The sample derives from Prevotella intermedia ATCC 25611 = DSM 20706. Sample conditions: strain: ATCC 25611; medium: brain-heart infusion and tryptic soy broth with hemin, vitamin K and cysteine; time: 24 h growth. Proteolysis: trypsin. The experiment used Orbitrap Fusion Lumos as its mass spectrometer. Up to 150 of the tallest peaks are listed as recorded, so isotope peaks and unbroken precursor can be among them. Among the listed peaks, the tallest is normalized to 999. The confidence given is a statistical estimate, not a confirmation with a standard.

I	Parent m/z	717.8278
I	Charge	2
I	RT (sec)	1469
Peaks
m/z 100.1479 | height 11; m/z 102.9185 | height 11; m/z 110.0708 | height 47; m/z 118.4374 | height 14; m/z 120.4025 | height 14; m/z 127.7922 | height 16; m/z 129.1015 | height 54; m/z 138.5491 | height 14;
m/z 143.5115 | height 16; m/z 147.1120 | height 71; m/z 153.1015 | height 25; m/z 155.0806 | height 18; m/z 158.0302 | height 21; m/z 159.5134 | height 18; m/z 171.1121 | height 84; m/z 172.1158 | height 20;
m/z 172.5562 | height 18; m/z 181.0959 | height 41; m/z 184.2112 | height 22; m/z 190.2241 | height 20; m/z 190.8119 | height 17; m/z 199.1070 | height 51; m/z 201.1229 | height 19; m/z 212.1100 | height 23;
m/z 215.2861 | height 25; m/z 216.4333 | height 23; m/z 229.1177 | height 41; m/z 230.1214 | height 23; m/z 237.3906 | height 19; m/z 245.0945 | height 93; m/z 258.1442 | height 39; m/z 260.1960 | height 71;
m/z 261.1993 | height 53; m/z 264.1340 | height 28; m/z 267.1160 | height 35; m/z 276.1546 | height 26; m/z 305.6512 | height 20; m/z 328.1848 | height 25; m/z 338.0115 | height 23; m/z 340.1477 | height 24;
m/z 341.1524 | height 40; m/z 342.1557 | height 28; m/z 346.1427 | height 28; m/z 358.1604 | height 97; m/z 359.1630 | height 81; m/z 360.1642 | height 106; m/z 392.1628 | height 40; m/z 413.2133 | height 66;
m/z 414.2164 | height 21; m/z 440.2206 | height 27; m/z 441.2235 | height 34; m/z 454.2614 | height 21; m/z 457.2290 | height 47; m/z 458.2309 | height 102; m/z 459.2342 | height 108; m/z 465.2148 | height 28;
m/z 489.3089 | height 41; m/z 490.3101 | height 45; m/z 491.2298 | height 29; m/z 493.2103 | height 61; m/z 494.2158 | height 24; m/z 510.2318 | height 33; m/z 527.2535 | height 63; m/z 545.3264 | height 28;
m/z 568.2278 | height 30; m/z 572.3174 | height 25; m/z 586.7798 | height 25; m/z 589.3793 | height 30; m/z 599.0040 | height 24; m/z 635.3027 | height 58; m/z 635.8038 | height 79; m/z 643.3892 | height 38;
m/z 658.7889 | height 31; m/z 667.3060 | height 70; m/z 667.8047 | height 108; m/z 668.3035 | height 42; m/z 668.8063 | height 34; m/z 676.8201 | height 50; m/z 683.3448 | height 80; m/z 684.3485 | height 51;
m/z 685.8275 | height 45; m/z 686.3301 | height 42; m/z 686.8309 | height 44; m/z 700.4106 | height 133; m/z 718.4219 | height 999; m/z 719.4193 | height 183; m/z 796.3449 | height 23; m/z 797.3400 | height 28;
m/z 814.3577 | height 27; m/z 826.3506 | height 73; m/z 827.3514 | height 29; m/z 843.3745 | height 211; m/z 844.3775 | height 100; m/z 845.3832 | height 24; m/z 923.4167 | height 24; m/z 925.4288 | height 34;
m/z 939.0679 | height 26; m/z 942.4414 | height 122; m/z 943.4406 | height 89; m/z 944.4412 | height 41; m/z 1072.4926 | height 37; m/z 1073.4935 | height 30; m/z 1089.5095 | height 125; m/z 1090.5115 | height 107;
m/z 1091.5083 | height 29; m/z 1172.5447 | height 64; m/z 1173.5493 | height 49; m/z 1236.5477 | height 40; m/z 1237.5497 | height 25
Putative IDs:
#1 TPM[+15.9949]FVC[+57.0215]GVNHEK, probability 99%
Modifications: oxidation on M3 and carbamidomethylation on C6 | Molecular formula: C61H95N17O19S2 | Calculated monoisotopic mass: 1433.6432 Da | Precursor mass error: -1.5 ppm | Bonds covered: 10 of 11 | Precursor neutral mass: 1433.641 Da | Order not shown by the fragments: G7-V8
Matched peaks: 110.07 immonium H, 129.10 y1-H2O, 147.11 y1, 171.11 a2, 172.12 a2+i, 181.10 b2-H2O, 199.11 b2, 258.14 y2-H2O, 276.15 y2, 346.14 b3, 392.16 internal PM[+15.9949]F, 413.21 y3, 414.22 y3+i, 465.21 a4, 491.23 internal PM[+15.9949]FV, 493.21 b4, 494.22 b4+i, 510.23 y4-NH3, 527.25 y4, 635.30 y11-CH4SO²⁺, 635.80 y11-CH4SO²⁺+i, 658.79 y11-NH3²⁺, 667.31 y11²⁺, 667.80 y11²⁺+i, 668.30 y11²⁺+2i, 668.81 y11²⁺+3i, 683.34 y6, 684.35 y6+i, 685.83 prec-CH4SO²⁺, 686.33 prec-CH4SO²⁺+i, 686.83 prec-CH4SO²⁺+2i, 826.35 y7-NH3, 827.35 y7-NH3+i, 843.37 y7, 844.38 y7+i, 845.38 y7+2i, 942.44 y8, 943.44 y8+i, 944.44 y8+2i, 1072.49 y9-NH3, 1073.49 y9-NH3+i, 1089.51 y9, 1090.51 y9+i, 1091.51 y9+2i, 1172.54 y10-CH4SO, 1173.55 y10-CH4SO+i, 1236.55 y10, 1237.55 y10+i